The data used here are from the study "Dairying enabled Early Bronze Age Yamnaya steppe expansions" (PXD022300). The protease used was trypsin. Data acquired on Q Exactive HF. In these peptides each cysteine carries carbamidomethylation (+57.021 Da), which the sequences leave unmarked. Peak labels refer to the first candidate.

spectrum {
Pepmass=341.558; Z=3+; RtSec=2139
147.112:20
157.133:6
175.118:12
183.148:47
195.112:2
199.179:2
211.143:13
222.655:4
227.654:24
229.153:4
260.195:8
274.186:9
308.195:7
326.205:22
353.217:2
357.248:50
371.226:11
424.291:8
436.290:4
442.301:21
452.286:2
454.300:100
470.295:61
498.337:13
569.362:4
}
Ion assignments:
  147.112 y(1)
  183.148 internal-PI-CO
  195.112 internal-PP
  211.143 internal-PI
  227.654 y(4)++
  260.195 y(2)
  308.195 internal-PPI
  353.217 b(3)-H2O
  357.248 y(3)
  371.226 b(3)
  436.290 y(4)-H2O
  442.301 a(4)
  452.286 b(4)-H2O
  454.300 y(4)
  470.295 b(4)
  569.362 b(5)
Rank 1: KIEVVPPIK, probability 0.99
Modified residues: none; Molecular formula: C49H87N11O12; Calculated mass: 1021.6536 Da; Share of listed intensity explained: 83%; Backbone bonds with an ion: 6 of 8; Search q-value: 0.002; Precursor neutral mass: 1021.652 Da; Order taken from the database: K1-E3